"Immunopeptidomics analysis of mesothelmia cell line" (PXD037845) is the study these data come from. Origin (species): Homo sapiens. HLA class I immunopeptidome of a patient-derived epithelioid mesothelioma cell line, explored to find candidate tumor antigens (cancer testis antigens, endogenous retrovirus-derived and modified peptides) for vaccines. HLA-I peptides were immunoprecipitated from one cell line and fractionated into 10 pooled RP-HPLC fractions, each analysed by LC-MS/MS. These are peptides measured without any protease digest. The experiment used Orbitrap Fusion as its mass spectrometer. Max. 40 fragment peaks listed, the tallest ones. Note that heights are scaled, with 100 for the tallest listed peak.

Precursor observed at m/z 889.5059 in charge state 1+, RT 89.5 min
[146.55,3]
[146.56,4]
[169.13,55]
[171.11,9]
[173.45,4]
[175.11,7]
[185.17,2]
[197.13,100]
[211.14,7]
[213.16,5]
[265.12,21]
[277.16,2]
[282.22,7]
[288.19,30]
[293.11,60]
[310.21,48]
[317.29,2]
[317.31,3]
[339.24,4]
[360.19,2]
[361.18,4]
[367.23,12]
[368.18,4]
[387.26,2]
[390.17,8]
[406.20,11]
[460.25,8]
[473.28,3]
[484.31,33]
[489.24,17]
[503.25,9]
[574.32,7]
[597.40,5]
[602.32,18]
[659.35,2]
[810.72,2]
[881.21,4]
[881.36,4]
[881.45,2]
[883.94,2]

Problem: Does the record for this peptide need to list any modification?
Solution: No.

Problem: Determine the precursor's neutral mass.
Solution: Evaluating 1 × (m/z − 1.00728) gives 888.499 Da.

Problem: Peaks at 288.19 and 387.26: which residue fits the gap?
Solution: With a residue mass of 99.07, valine (V) matches the gap of 99.07.

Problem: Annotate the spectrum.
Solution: y2 = 175.11; a2 = 265.12; y3 = 288.19; b2 = 293.11; internal IPV = 310.21; internal PVIG = 367.23; y4 = 387.26; b3 = 406.20; y5 = 484.31; b4 = 503.25; a5 = 574.32; y6 = 597.40; b5 = 602.32

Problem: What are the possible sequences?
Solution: YEIPVIGV
Certainty: 0.98